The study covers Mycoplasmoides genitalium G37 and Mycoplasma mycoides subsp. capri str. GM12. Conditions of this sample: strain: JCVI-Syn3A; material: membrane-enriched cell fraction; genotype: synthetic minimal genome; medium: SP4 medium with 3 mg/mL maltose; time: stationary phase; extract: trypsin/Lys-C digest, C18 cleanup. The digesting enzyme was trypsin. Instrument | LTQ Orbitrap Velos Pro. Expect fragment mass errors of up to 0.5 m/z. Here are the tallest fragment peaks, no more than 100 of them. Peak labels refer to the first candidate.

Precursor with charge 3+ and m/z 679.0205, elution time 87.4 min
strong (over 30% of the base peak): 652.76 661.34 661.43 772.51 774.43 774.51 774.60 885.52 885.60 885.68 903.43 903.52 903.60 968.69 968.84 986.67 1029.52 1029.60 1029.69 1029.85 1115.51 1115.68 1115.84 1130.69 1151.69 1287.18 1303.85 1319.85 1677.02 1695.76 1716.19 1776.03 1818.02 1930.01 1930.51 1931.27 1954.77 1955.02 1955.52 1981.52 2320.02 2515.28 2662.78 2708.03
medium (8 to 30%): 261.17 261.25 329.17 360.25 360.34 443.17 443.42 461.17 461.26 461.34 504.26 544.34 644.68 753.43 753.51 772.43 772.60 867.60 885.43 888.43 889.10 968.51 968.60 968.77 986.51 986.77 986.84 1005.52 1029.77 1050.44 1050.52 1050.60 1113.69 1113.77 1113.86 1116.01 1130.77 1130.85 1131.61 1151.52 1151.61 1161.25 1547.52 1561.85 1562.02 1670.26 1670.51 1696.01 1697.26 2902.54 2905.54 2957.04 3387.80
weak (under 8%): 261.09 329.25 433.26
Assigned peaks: {"y2 or b2": 261.17, "y3": 360.25, "a4": 433.26, "b4-H2O or b8++": 443.17, "b4": 461.26, "b7": 772.51, "b14++": 774.51, "b8-H2O": 867.60, "b8": 885.52, "y16++ or b16++": 888.43, "b9-H2O": 968.51, "b9": 986.67}
Proposed peptide: IM[Oxidation]SIPTLITFENGNQVNK, 75% / another sequence or form, 25%
Measured neutral mass: 2034.040 Da